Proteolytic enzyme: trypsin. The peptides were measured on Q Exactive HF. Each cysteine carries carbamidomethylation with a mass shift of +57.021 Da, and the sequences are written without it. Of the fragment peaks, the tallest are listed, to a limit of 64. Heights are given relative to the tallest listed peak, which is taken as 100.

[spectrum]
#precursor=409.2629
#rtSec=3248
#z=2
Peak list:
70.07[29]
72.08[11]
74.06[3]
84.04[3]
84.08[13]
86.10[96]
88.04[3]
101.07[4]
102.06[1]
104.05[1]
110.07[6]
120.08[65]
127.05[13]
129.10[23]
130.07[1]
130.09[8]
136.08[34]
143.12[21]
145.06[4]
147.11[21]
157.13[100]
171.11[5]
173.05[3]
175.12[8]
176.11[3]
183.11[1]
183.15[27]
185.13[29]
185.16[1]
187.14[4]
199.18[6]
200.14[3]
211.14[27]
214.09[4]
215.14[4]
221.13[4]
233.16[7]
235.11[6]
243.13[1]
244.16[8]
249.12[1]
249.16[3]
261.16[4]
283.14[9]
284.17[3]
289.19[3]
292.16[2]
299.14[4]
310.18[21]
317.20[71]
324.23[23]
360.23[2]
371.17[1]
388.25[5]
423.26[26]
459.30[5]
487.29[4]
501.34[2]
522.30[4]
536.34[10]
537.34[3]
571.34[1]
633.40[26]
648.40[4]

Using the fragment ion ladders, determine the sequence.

Precursor at m/z 409.2629 and 2+, hence neutral mass 816.511 Da.

y series read C-terminus first; origin at water plus a proton (19.018):
y1 147.11: +128.09 = K
y2 310.18: +163.07 = Y
y3 423.26: +113.08 = L/I
y4 536.34: +113.08 = L/I
y5 633.40: +97.06 = P
Between the last y ion and the whole peptide (MH+): 184.12 = a gap (could be A + L/I, in either order)

From these steps alone: {184.12}PLLYK. Mass does not tell L from I, so L stands for either.

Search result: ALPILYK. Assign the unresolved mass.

184.12 = AL (calculated 184.121)
Whole peptide: calculated 816.511 Da, measured 816.511.

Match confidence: confident
Peak identities:
  70.07 immonium P
  84.08 immonium K-NH3
  86.10 immonium L/I
  129.10 y1-H2O
  130.09 y1-NH3
  136.08 immonium Y
  147.11 y1
  157.13 a2
  183.15 int(LP-CO)
  185.13 b2
  211.14 int(LP)
  292.16 y2-H2O
  310.18 y2
  317.20 y5++
  324.23 int(LPI)
  423.26 y3
  487.29 int(PILY)
  536.34 y4
  633.40 y5
Likely co-fragmented peptide: GIFIVAAK, 2+, precursor 409.76. Ions: b2 171.11, y3 289.19, y4 388.25, y5 501.34, y6 648.40